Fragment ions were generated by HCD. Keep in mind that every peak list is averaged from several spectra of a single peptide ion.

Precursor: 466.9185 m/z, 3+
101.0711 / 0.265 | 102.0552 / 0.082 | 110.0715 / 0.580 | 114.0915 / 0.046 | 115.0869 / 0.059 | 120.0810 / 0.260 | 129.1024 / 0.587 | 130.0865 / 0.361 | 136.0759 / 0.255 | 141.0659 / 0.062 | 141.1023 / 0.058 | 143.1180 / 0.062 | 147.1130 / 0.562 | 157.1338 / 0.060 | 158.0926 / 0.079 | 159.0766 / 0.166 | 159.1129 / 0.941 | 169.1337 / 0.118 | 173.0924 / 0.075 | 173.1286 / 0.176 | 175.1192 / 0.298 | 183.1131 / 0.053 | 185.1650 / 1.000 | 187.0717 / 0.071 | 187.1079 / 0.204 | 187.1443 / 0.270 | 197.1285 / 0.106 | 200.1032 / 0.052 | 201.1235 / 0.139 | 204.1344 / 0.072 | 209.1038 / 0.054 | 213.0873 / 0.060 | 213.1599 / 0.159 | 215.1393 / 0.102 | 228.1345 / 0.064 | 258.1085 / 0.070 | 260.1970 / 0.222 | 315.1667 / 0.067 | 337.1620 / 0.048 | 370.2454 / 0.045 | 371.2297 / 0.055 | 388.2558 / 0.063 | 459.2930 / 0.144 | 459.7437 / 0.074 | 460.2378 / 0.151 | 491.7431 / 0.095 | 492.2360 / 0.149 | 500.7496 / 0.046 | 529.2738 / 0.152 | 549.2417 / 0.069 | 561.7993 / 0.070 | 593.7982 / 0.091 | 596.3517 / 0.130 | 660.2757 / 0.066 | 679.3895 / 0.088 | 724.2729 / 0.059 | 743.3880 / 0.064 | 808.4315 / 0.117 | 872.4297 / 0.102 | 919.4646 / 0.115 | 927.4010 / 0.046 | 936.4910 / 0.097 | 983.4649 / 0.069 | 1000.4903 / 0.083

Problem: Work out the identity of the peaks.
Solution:
y1	147.1130
y2	260.1970
y3	388.2558
y4	459.2930
y5	596.3517
y6	743.3880
y7	872.4297
y8	1000.4903
y8++	500.7496
y10++	593.7982
b2	213.1599
y1-H2O	129.1024
y1-NH3	130.0865
y3-H2O	370.2454
y3-NH3	371.2297
y6-CH4SO	679.3895
y7-CH4SO	808.4315
y8-CH4SO	936.4910
y8-NH3	983.4649
y8-H2O++	491.7431
y8-NH3++	492.2360
y10-CH4SO++	561.7993
a2	185.1650
internal SVQ	315.1667
internal HAQ	337.1620
Imm-Q	101.0711
Imm-E	102.0552
Imm-H	110.0715

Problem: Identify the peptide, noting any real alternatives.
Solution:
1. VISVQEM(+15.99)HAQIK | 99%